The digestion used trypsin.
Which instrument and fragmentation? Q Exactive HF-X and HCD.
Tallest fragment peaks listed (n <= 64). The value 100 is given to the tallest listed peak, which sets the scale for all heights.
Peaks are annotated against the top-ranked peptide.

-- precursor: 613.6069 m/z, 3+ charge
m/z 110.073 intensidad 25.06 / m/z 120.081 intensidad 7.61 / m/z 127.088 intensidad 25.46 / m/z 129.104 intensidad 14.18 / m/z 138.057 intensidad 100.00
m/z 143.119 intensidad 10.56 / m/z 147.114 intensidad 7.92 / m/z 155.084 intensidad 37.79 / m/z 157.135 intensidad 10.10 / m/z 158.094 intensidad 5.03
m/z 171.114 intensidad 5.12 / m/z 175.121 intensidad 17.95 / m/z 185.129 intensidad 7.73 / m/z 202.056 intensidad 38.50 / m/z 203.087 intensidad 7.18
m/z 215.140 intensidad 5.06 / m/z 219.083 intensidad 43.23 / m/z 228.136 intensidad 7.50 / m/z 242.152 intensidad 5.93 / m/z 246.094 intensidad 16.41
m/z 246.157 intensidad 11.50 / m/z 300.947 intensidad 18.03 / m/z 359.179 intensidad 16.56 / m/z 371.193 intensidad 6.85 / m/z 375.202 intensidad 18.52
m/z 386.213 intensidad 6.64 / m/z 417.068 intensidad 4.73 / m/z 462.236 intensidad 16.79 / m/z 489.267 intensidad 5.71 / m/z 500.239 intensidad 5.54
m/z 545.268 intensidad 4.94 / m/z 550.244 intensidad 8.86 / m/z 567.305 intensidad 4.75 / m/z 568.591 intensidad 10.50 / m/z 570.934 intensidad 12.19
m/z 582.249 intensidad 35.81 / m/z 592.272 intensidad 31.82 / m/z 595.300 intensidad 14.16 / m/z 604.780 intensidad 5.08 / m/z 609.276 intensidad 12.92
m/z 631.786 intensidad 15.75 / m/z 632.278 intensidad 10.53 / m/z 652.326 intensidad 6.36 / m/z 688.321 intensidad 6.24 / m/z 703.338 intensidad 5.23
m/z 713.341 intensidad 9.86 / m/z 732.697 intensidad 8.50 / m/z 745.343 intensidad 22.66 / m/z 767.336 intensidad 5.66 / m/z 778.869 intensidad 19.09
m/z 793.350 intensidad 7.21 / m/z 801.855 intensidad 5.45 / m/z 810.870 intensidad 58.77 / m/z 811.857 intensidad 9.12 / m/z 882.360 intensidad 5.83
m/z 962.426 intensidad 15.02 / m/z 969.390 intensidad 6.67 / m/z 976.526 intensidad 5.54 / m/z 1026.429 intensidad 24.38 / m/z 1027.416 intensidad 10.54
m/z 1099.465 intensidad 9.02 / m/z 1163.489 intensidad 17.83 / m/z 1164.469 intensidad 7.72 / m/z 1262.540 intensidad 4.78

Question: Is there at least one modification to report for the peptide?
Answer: Yes. What should be reported: oxidation on M2 and oxidation on M13.

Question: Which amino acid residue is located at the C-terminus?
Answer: Arginine, symbol R.

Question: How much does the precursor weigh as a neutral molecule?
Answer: First m/z − 1.00728, then × 3: 1837.799 Da.

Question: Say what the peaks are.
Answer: y(1) at 175.12; y(3) at 375.20; y(4) at 462.24; y(5) at 609.28; y(7) at 767.34; y(8) at 882.36; y(9) at 969.39; y(10) at 1026.43; y(11) at 1163.49; y(11)++ at 582.25; y(12) at 1262.54; y(12)++ at 631.79; y(13)++ at 688.32; y(14)++ at 745.34; y(15)++ at 810.87; b(2) at 219.08; y(1)-NH3 at 158.09; y(10)-CH4SO at 962.43; y(15)-CH4SO++ at 778.87; y(15)-H2O++ at 801.86; b(2)-CH4SO at 155.08; p-CH4SO+++ at 592.27; int. MNI at 359.18; imm(H) at 110.07

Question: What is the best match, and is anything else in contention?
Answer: AM[+15.9949]MNIVHGSDSAM[+15.9949]SAER
Probability correct: 0.99